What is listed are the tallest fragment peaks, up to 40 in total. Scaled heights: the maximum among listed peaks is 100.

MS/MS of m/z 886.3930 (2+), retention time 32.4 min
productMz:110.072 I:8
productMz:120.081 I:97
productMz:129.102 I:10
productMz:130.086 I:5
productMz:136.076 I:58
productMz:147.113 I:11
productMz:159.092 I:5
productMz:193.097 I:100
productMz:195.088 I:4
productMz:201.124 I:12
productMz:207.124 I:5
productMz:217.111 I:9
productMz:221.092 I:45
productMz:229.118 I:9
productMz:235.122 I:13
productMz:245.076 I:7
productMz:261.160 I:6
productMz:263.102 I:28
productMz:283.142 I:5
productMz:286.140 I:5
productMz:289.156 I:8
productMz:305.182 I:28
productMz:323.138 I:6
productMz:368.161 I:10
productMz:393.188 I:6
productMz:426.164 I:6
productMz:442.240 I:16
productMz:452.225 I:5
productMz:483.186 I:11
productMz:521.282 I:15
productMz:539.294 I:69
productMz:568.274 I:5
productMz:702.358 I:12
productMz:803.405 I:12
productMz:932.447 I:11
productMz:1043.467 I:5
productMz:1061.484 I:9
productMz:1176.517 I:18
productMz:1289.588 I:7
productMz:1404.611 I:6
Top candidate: GYFDLDEETYPHGTK
ID confidence: near certain, 99%
Formula: C80H110N18O28; Theoretical neutral mass: 1770.7737 Da; Intensity explained: 87%; Source protein: Complement factor H-like (LOC106598656, A0ABM3EHC4); Neutral mass: 1770.771 Da; Stretches of unproven order: G1-Y2, G13-T14
Explained peaks:
H immonium 110.07
F immonium 120.08
y1-H2O 129.10
y1-NH3 130.09
Y immonium 136.08
y1 147.11
a2 193.10
internal HG 195.09
internal DL-CO 201.12
b2 221.09
internal DL 229.12
internal DE 245.08
internal FD 263.10
y3 305.18
b3 368.16
internal PHGT 393.19
internal YFD 426.16
y4 442.24
b4 483.19
y5-H2O 521.28
y5 539.29
y6 702.36
y7 803.41
y8 932.45
y9 1061.48
y10 1176.52

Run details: Sampled organism(s): Salmo salar. Sample conditions: material: blood serum. For digestion, trypsin was used. Run on Q Exactive, fragmented with HCD.